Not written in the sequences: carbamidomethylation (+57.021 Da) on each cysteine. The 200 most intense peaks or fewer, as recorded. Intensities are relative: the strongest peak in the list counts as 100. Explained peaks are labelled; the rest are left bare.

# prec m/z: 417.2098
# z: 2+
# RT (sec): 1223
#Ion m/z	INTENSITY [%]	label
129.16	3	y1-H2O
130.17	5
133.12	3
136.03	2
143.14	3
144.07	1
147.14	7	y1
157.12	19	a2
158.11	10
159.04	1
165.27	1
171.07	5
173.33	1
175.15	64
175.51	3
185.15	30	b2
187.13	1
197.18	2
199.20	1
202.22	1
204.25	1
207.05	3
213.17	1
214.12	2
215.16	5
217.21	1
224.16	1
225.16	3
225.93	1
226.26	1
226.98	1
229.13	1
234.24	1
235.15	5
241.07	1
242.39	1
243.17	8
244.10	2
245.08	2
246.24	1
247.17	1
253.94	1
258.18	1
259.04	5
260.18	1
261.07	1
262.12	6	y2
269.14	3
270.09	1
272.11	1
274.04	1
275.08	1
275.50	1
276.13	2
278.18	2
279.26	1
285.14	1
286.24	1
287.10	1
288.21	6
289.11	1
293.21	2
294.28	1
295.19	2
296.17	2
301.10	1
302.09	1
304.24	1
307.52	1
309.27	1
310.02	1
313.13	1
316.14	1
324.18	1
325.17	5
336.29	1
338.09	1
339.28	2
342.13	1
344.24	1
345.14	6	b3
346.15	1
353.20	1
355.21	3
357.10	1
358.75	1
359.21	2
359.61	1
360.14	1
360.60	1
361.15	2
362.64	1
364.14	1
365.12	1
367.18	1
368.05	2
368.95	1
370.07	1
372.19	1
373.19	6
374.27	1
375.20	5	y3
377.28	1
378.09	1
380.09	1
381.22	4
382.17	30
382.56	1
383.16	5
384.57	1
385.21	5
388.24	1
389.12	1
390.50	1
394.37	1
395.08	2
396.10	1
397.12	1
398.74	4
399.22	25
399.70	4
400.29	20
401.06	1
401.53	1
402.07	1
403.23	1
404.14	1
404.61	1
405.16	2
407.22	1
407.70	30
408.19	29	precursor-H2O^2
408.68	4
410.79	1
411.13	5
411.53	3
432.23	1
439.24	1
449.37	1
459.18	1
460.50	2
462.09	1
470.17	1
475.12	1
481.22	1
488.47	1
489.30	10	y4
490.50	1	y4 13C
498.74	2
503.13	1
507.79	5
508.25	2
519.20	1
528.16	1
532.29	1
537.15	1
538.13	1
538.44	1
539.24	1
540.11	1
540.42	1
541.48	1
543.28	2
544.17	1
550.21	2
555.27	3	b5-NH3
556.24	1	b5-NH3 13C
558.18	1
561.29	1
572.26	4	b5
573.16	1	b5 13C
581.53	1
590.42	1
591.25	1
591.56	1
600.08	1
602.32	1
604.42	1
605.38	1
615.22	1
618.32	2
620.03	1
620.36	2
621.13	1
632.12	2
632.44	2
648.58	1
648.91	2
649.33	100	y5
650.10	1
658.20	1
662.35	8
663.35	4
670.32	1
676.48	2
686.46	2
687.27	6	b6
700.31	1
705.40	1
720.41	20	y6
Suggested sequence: LACNIDK [near certain]
Molecular formula: C34H60N10O12S
Explained intensity: 34%
Backbone bonds with an ion: 6 of 6
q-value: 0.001
Organism: Prymnesium parvum
Neutral mass: 832.405 Da

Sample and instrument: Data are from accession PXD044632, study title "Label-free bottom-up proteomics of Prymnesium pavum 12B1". Material from Prymnesium parvum was analysed. Conditions of this sample: strain: 12B1; material: lyophilized cell pellet; extract: tryptic peptides (urea/SDS lysate). The protein sample was treated with trypsin for digestion. Fragmentation was carried out by CID, with Orbitrap Fusion as the instrument. Fragment tolerance: 0.5 m/z.